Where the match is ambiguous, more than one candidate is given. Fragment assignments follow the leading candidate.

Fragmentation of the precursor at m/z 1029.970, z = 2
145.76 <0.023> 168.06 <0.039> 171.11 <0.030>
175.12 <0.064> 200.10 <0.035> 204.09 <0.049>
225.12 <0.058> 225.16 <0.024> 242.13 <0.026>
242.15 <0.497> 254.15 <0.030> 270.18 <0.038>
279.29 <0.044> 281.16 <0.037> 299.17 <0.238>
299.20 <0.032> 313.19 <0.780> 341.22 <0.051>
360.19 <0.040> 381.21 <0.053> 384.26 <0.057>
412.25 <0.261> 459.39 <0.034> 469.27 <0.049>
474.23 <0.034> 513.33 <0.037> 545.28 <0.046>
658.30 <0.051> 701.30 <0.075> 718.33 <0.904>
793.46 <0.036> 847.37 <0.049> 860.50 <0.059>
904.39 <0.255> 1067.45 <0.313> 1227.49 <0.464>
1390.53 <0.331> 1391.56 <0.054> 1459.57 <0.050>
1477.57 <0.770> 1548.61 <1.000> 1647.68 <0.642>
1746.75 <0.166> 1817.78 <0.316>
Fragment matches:
y13 1548.61
y6 718.33
b3 313.19
y12 1477.57
y14 1647.68
b2 242.15
y10 1227.49
y11 1390.53
y16 1817.78
y9 1067.45
b4 412.25
y8 904.39
int QAV 299.17
y15 1746.75
y6-NH3 701.30
y1 175.12
b2-NH3 225.12
a4 384.26
int AVVA 341.22
y12-H2O 1459.57
y7 847.37
y3 360.19
int AVV 270.18
int QA 200.10
int AV 171.11
Leading candidate: IQAVVASYC[Carbamidomethyl]YGEPTC[Carbamidomethyl]GQR, 99%
Modified residues: carbamidomethylation on C9 and carbamidomethylation on C15
Elemental formula: C87H135N25O29S2
Matched intensity: 91%
Bonds covered: 13 of 17
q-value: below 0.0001
Protein: SCP2 (MEDL_30996, A0A8S3SGH8)
Order not fixed by the main ion series: I1-Q2, P13-C15, G16-Q17

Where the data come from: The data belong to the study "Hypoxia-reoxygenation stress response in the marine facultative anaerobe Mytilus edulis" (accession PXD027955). The sample was prepared from Mytilus edulis. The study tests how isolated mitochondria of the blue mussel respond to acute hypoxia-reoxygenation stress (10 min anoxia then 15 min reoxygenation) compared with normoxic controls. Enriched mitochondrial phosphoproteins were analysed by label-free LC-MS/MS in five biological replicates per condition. Sample conditions: material: digestive gland mitochondria; extract: phosphoprotein enrichment; treatment: hypoxia-reoxygenation (10 min anoxia, 15 min reoxygenation). The proteins underwent trypsin digestion. Instrument | Q Exactive.